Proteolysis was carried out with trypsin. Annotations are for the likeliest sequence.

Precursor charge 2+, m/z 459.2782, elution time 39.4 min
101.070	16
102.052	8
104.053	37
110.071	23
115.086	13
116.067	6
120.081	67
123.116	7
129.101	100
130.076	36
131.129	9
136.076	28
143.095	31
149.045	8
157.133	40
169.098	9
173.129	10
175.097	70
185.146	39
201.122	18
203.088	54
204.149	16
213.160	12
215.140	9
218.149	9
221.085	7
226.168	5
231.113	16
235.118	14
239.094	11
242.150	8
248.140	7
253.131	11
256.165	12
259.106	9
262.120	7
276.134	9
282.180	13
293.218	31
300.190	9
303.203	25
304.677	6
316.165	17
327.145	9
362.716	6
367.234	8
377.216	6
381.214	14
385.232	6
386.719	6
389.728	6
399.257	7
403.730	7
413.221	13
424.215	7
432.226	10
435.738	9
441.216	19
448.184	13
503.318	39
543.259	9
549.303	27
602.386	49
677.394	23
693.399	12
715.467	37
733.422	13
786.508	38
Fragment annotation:
  104.053 imm(M)
  129.101 y(1)-H2O+
  203.088 b(2)+
  282.180 int IVS-H2O
  300.190 int IVS
  303.203 y(3)+
  316.165 b(3)+
  399.257 y(4)-NH3+
  503.318 y(5)+
  602.386 y(6)+
  715.467 y(7)+
  786.508 y(8)+
Interpretation: MAIVSLVGK
Probability correct: 99%
Close rivals: -
PTMs: none | Calculated mass: 916.5416 Da | Precursor mass error: +0.3 ppm | Matched intensity: 33% | Bonds covered: 5 of 8 | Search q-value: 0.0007 | Residues whose order the peaks leave open: S5-L6, V7-K9